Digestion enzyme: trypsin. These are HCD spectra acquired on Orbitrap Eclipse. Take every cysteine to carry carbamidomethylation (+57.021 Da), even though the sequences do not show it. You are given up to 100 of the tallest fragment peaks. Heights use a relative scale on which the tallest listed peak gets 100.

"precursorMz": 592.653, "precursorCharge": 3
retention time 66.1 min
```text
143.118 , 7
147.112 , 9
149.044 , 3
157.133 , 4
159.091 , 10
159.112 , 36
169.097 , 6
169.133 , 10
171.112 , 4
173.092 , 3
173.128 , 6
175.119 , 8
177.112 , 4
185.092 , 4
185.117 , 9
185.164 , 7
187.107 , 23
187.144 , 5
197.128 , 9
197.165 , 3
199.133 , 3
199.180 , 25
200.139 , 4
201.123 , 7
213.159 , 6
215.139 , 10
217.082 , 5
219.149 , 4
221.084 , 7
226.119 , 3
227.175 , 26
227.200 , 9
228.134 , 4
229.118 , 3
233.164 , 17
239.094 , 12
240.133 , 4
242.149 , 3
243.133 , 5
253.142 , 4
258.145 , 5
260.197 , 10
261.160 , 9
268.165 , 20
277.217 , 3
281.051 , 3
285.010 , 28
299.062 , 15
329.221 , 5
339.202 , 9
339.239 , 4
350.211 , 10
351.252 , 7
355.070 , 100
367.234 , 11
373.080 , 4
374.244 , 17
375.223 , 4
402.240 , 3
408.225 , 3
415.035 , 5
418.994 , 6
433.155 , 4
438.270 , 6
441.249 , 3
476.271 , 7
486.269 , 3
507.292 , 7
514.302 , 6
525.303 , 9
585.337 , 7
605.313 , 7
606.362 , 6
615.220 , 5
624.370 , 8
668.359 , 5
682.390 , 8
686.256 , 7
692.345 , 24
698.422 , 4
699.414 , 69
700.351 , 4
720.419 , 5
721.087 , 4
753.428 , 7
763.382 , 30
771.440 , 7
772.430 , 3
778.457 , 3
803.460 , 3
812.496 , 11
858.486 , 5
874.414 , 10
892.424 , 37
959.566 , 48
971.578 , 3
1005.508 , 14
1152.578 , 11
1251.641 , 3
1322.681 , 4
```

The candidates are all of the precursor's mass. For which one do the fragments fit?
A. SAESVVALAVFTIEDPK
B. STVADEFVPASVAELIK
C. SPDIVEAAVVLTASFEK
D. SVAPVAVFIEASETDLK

D, sequence SVAPVAVFIEASETDLK.

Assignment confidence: confident
Peak annotations: y1 = 147.112, a2 = 159.112, b2-H2O = 169.097, b2 = 187.107, b3-H2O = 240.133, b3 = 258.145, y2 = 260.197, int(VAP) = 268.165, int(APVA) = 339.202, int(VAPV) = 367.234, y3 = 375.223, int(SETD) = 433.155, y4 = 476.271, b6-H2O = 507.292, int(PVAVF) = 514.302, b6 = 525.303, y5 = 605.313, b7-H2O = 606.362, b7 = 624.370, y6 = 692.345, b8-H2O = 753.428, y7 = 763.382, b8 = 771.440, y8-H2O = 874.414, y8 = 892.424, y9 = 1005.508, y10 = 1152.578, y11 = 1251.641, y12 = 1322.681
Another precursor seems to contribute: LIFLPSILNR, 2+, precursor 593.37. Ions: y1 = 175.119, b2 = 227.175, b3 = 374.244, y6 = 699.414, y7 = 812.496, y8 = 959.566